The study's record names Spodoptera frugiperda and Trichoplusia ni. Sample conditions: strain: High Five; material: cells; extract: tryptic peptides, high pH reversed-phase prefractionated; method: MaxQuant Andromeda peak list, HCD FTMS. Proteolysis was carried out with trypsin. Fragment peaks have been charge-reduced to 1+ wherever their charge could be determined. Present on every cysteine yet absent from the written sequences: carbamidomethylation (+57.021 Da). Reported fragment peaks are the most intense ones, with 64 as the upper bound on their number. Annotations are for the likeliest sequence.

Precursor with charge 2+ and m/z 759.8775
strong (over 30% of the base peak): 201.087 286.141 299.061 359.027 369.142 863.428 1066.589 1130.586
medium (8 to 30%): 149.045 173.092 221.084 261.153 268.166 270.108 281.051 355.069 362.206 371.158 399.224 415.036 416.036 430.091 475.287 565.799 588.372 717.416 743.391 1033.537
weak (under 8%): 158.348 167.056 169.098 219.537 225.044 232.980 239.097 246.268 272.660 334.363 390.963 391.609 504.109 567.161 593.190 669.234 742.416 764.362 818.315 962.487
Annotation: 764.362 is y6, 863.428 is y7 +V, 962.487 is y8 +V, 1033.537 is y9 +A, 1130.586 is y10 +P, 565.799 is y10++, 201.087 is b2 +AE, 1066.589 is y10-CH4SO, 270.108 is b3-H2O, 371.158 is b4-H2O, 173.092 is a2, 268.166 is int PAV, 286.141 is int STP, 399.224 is int AVVE
Candidate: AESTPAVVEM(ox)NNIK, 90%
Elemental formula: C63H107N17O24S | Error: +0.6 ppm | Explained intensity: 39% | Bond coverage: 6 of 13 | Species: Trichoplusia ni | Precursor neutral mass: 1517.740 Da | Stretches of unproven order: A1-E2, S3-T4, E9-K14